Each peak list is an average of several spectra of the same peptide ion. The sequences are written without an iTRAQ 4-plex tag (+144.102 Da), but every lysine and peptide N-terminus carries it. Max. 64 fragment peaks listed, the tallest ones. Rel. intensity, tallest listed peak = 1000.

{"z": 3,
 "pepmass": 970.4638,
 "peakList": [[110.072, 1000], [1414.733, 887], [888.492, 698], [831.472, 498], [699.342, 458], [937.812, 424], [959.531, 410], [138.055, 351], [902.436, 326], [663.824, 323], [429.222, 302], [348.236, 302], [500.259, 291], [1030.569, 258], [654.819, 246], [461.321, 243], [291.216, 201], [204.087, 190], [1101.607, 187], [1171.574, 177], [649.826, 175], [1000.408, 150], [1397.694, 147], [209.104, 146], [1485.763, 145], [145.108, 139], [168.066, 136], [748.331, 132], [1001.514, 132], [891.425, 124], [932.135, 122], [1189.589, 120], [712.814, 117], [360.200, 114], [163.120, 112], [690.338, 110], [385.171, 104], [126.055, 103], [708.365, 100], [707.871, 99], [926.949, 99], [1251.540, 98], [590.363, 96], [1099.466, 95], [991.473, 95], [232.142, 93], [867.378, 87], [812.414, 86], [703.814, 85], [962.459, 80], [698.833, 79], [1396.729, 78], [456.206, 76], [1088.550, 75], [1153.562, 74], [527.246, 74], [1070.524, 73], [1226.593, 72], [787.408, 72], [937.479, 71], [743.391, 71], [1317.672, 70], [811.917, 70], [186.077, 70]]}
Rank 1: SQS[+79.9663]ASSIDVSTHAPSEAAAGPGSELGK
How sure: likely, 75%
Other contenders: SQSAS[+79.9663]SIDVSTHAPSEAAAGPGSELGK [long shot, 20%]
Protein: Phosphatidylinositide phosphatase SAC2 (Inpp5f, Q8CDA1); Protein positions: 906-932; Protein's organism: Mus musculus
Ion assignments (first sequence): 110.072 = immonium H, 145.108 = intact tag, 209.104 = int. HA, 232.142 = b1, 291.216 = y1, 348.236 = y2, 360.200 = b2, 385.171 = int. APSE, 429.222 = b3-H3PO4, 456.206 = int. PSEAA, 461.321 = y3, 500.259 = b4-H3PO4, 527.246 = int. PSEAAA, 590.363 = y4, 663.824 = b12-H3PO4++, 699.342 = b13-H3PO4++, 703.814 = b12-H2O++, 707.871 = y14++, 708.365 = y14++ isotope, 712.814 = b12++, 743.391 = y15++, 748.331 = b13++, 787.408 = b7-H3PO4, 811.917 = y16++, 812.414 = y16++ isotope, 831.472 = y7, 867.378 = b7-H2O, 888.492 = y8, 891.425 = b17-H3PO4++, 902.436 = b8-H3PO4, 926.949 = b18-H3PO4++, 937.812 = prec-H3PO4+++, 959.531 = y9, 962.459 = b19-H3PO4++, 1000.408 = b8, 1030.569 = y10, 1101.607 = y11, 1189.589 = b11-H3PO4, 1317.672 = y13, 1396.729 = y14-H2O, 1414.733 = y14, 1485.763 = y15

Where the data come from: The sample was taken from Mus musculus. Fragmentation used: HCD.